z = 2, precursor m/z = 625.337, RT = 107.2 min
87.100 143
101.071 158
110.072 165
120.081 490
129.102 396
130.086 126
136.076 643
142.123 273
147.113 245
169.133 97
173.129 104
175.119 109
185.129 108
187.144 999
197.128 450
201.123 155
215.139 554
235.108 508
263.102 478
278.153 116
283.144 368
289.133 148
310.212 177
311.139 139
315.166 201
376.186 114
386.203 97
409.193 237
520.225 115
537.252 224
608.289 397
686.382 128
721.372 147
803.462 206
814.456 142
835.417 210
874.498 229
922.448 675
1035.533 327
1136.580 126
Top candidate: ITISNLAQMMK
How sure: secure, 99%
Close rivals: none in contention
PTMs: none
Formula: C53H96N14O16S2
Protein: Syntaxin binding protein 3 (stxbp3, A0A8C4GL94)
Protein positions: 318-328
Species: Dicentrarchus labrax
Observed mass: 1248.659 Da
Order not shown by the fragments: none
Peak labels: [(101.071, "Q immonium"), (129.102, "y(1)-18"), (130.086, "y(1)-17"), (147.113, "y(1)"), (173.129, "int IS-28"), (185.129, "int LA"), (187.144, "a(2)"), (197.128, "b(2)-18"), (201.123, "int IS"), (215.139, "b(2)"), (278.153, "y(2)"), (310.212, "b(3)-18"), (315.166, "int ISN"), (386.203, "int SNLA"), (409.193, "y(3)"), (520.225, "y(4)-17"), (537.252, "y(4)"), (608.289, "y(5)"), (721.372, "y(6)"), (835.417, "y(7)"), (922.448, "y(8)"), (1035.533, "y(9)"), (1136.580, "y(10)")]

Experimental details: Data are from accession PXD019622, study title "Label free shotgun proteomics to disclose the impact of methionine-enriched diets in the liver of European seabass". This one is from Dicentrarchus labrax. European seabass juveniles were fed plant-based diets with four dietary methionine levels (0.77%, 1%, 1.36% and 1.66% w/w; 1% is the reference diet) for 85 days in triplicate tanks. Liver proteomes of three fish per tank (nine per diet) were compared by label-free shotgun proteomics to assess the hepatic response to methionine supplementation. Digestion was done with trypsin. Instrument of acquisition: Q Exactive.